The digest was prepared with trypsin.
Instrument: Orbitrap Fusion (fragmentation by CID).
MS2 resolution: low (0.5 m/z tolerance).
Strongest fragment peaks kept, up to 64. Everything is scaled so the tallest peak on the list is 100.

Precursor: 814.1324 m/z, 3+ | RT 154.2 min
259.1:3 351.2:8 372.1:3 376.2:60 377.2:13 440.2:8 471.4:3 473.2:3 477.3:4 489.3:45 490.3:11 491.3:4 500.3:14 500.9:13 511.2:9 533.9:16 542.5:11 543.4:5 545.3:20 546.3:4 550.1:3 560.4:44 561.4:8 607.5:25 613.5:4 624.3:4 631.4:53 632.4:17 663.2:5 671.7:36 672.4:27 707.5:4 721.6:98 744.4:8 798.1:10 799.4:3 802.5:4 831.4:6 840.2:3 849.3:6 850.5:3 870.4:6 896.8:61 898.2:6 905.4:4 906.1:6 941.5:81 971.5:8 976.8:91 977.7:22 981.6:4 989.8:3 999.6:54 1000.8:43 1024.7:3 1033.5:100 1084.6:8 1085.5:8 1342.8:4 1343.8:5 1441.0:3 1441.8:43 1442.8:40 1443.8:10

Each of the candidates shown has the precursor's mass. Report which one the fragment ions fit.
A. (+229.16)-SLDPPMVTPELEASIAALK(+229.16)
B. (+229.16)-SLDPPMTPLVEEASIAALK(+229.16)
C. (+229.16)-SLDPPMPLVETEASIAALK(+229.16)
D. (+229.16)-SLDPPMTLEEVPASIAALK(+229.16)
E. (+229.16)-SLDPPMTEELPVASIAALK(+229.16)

Option D: (+229.16)-SLDPPMTLEEVPASIAALK(+229.16).

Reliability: 0.99
Peak labels: 1033.5 -> b18++, 721.6 -> b11++, 976.8 -> b17++, 376.2 -> y1+, 999.6 -> y8+, 631.4 -> y4+, 489.3 -> y2+, 560.4 -> y3+, 1441.8 -> b11+, 1000.8 -> y8+ isotope, 1442.8 -> b11+ isotope, 671.7 -> b10++, 607.5 -> b9++, 545.3 -> b3+, 632.4 -> y4+ isotope, 500.3 -> y8++, 377.2 -> y1+ isotope, 490.3 -> y2+ isotope, 1084.6 -> b8+, 561.4 -> y3+ isotope, 971.5 -> b7+, 744.4 -> y5+, 870.4 -> b6+, 831.4 -> y6+, 613.5 -> y4-H2O+, 546.3 -> b3+ isotope, 1342.8 -> b10+, 624.3 -> b4-H2O+, 981.6 -> y8-H2O+, 905.4 -> b15++, 550.1 -> y9++